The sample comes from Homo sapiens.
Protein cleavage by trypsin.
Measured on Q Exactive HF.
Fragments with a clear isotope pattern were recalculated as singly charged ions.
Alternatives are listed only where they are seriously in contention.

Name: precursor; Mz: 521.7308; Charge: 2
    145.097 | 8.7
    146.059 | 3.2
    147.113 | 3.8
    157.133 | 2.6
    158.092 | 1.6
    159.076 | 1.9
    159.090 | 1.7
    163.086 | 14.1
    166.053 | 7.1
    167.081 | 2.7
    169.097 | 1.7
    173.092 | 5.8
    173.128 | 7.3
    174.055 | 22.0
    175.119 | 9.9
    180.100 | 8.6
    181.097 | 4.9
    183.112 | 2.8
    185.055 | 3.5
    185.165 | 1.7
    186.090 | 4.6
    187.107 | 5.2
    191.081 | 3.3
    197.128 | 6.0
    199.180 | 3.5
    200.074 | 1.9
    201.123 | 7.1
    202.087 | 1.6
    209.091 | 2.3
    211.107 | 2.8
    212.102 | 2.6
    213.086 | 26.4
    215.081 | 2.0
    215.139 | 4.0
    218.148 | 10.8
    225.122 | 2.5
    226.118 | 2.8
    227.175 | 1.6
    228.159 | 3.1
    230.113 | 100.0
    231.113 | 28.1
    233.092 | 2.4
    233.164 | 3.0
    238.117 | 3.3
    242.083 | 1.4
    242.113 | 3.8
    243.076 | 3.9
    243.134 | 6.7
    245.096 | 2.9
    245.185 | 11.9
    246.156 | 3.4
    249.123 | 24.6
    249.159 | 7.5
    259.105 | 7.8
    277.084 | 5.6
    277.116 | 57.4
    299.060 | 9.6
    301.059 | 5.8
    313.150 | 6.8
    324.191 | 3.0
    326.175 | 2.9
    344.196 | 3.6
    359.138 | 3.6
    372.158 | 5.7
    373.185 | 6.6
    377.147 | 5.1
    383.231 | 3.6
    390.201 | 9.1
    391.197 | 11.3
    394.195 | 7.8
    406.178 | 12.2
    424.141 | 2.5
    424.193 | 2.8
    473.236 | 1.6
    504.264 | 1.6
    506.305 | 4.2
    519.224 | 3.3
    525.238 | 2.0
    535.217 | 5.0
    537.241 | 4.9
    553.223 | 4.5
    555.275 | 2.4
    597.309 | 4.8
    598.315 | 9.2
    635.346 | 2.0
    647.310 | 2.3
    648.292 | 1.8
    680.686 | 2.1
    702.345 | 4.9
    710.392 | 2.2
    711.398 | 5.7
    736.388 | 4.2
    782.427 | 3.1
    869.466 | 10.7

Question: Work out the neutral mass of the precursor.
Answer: The m/z less the proton mass (1.00728), all multiplied by 2, is 1041.447 Da.

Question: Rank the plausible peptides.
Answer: EFFEIM[+15.9949]PN - very strong, 99%

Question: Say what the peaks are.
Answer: 212.102 y2-H2O+; 213.086 y2-NH3+; 230.113 y2+; 231.113 y2+ iso1; 249.123 a2+; 259.105 b2-H2O+; 277.116 b2+; 313.150 y3-CH4SO+; 359.138 y3-H2O+; 377.147 y3+; 390.201 int(FEI); 406.178 b3-H2O+; 424.193 b3+; 535.217 b4-H2O+; 553.223 b4+; 555.275 y5-CH4SO+; 648.292 b5-H2O+; 702.345 y6-CH4SO+